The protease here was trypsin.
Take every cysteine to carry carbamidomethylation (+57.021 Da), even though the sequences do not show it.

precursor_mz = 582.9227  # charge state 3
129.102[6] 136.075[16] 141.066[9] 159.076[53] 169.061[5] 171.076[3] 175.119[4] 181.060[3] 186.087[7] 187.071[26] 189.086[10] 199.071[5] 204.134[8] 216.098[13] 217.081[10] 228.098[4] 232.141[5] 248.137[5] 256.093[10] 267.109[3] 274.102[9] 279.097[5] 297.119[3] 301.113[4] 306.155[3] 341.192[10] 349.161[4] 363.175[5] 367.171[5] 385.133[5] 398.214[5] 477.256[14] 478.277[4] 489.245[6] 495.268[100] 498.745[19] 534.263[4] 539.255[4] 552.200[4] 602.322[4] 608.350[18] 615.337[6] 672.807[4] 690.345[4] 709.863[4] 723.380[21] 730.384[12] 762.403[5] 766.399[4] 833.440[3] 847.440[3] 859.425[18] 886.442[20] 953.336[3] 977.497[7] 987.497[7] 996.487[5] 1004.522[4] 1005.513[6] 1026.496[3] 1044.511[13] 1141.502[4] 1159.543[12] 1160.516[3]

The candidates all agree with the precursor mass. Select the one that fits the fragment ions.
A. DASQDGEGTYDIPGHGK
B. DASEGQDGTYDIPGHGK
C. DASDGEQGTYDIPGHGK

B (DASEGQDGTYDIPGHGK).

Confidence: very high, 99%
Annotation: y5 495.27, a2 159.08, b2 187.07, y7 723.38, y8 886.44, y6 608.35, Y immonium 136.08, y10 1044.51, y11 1159.54, y3 341.19, b3-H2O 256.09, SE internal 217.08, b3 274.10, y2 204.13, GQ internal 186.09, y9 987.50, y1-H2O 129.10, y5^2+ 248.14, b4-H2O 385.13, y4 398.21, SE-H2O internal 199.07, b2-H2O 169.06, YD internal 279.10, PGHG internal 349.16, GQD internal 301.11, y13^2+ 672.81, y10-H2O 1026.50
Further peaks fit a co-eluting peptide: STGSAFHGFVR, 2+, precursor 583.29. Ions: y1 175.12, b2 189.09, y4 478.28, y5 615.34, y6 762.40, y7 833.44, y9 977.50